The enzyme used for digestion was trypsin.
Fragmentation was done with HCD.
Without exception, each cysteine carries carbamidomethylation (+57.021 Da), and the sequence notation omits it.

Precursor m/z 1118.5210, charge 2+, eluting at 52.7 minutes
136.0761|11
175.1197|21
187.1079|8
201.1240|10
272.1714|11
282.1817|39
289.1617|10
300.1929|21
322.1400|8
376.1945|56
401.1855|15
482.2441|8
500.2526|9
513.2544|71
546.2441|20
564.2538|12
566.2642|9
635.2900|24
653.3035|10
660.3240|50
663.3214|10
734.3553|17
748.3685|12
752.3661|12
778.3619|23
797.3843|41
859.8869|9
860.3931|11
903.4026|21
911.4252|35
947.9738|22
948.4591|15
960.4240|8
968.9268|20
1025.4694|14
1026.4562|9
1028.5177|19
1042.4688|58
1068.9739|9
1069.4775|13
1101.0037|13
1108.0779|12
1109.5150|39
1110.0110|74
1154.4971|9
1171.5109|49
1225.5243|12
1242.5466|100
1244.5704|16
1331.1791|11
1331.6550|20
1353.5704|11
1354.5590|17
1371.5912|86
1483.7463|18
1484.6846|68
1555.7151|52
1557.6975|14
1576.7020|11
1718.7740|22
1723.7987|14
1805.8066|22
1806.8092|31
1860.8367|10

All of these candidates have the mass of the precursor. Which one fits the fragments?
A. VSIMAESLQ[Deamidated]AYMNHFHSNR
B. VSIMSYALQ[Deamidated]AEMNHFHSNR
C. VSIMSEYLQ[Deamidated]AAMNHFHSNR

Answer: B, VSIMSYALQ[Deamidated]AEMNHFHSNR. Matched fragment ions of the b and y series: 18 for A, 27 for B and 20 for C.

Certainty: confident
What each peak is: 136.0761 (imm Y) | 175.1197 (y1) | 187.1079 (b2) | 201.1240 (internal SI) | 282.1817 (b3-H2O) | 289.1617 (y2) | 300.1929 (b3) | 322.1400 (internal SYA) | 376.1945 (y3) | 500.2526 (b5-H2O) | 513.2544 (y4) | 660.3240 (y5) | 663.3214 (b6-H2O) | 734.3553 (b7-H2O) | 752.3661 (b7) | 778.3619 (y13^2+) | 797.3843 (y6) | 859.8869 (y14^2+) | 860.3931 (y14^2+ 13C) | 903.4026 (y15^2+) | 911.4252 (y7) | 960.4240 (y16-NH3^2+) | 968.9268 (y16^2+) | 1025.4694 (y17^2+) | 1042.4688 (y8) | 1068.9739 (y18^2+) | 1069.4775 (y18^2+ 13C) | 1109.5150 (precursor-H2O^2+) | 1110.0110 (precursor-NH3^2+) | 1171.5109 (y9) | 1225.5243 (y10-NH3) | 1242.5466 (y10) | 1353.5704 (y11-H2O) | 1354.5590 (y11-NH3) | 1371.5912 (y11) | 1484.6846 (y12) | 1555.7151 (y13) | 1576.7020 (b14) | 1718.7740 (y14) | 1723.7987 (b15) | 1805.8066 (y15) | 1806.8092 (y15 13C) | 1860.8367 (b16)